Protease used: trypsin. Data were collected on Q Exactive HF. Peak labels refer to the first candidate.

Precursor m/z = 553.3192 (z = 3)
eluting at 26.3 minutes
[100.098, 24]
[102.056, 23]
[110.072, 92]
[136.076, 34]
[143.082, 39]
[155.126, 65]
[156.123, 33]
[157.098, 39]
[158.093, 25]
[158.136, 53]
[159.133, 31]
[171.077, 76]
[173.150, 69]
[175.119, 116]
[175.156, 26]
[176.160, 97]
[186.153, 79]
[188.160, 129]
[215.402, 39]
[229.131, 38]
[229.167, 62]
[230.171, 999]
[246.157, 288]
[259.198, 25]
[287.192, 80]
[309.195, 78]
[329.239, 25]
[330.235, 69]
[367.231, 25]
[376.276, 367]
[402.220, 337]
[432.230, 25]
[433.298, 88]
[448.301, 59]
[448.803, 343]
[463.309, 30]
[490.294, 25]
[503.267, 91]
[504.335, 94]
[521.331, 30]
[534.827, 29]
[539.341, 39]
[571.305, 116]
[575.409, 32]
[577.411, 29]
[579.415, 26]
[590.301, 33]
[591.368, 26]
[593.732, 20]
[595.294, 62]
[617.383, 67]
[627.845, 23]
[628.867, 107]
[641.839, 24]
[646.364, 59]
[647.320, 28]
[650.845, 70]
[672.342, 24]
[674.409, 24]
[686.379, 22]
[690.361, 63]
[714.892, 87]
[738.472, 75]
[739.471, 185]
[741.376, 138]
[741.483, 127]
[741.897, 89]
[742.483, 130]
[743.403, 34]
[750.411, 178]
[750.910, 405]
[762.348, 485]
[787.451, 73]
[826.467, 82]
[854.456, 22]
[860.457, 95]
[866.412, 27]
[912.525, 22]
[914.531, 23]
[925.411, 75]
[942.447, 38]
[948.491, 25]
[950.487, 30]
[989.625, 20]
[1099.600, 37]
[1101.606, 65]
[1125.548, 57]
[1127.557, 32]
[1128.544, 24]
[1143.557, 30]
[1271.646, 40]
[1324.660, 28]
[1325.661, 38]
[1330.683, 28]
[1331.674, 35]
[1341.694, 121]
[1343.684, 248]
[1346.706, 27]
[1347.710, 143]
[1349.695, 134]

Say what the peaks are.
[(136.076, "imm. Y"), (230.171, "cleaved tag"), (259.198, "a1"), (287.192, "b1"), (376.276, "y1"), (402.220, "b2"), (448.803, "y3(2+)"), (503.267, "b3"), (534.827, "y5(2+)"), (590.301, "b4"), (628.867, "y7(2+)"), (641.839, "b8(2+)"), (647.320, "b5"), (686.379, "y8(2+)"), (762.348, "b6"), (925.411, "b7")]

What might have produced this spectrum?
[TMT6plex]-GDTSGDYK[TMT6plex]K[TMT6plex], probability 99%

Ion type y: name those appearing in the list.
y1, y3, y5, y7 and y8.

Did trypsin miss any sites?
The number of missed sites is 1: after K8.